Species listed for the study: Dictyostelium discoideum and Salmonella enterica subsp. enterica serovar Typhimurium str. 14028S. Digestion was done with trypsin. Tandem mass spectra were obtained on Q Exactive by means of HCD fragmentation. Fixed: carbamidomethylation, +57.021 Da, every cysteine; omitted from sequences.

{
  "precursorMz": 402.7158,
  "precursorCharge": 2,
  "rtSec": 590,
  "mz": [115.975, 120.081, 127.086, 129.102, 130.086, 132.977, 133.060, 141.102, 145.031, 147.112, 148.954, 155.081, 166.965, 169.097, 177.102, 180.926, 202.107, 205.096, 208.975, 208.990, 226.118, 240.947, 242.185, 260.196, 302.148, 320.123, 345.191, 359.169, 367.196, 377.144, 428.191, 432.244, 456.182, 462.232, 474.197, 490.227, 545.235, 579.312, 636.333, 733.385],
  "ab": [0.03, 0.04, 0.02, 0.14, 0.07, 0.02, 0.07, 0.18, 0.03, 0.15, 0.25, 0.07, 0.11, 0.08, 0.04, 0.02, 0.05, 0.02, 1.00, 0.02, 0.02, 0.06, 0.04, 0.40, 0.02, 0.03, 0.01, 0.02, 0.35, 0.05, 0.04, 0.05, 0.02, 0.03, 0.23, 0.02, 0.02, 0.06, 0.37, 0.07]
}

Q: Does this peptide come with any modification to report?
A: No reportable modification.

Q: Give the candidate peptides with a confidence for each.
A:
  APGFGDLK | 99%

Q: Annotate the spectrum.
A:
* 120.081 = imm F
* 127.086 = internal PG-CO
* 129.102 = y1-H2O
* 130.086 = y1-NH3
* 141.102 = a2
* 147.112 = y1
* 155.081 = internal PG
* 169.097 = b2
* 177.102 = internal GF-CO
* 205.096 = internal GF
* 226.118 = b3
* 242.185 = y2-H2O
* 260.196 = y2
* 302.148 = internal PGF
* 320.123 = internal FGD
* 359.169 = internal PGFG
* 367.196 = y7++
* 377.144 = internal GFGD
* 432.244 = y4
* 474.197 = internal PGFGD
* 545.235 = b6
* 579.312 = y5
* 636.333 = y6
* 733.385 = y7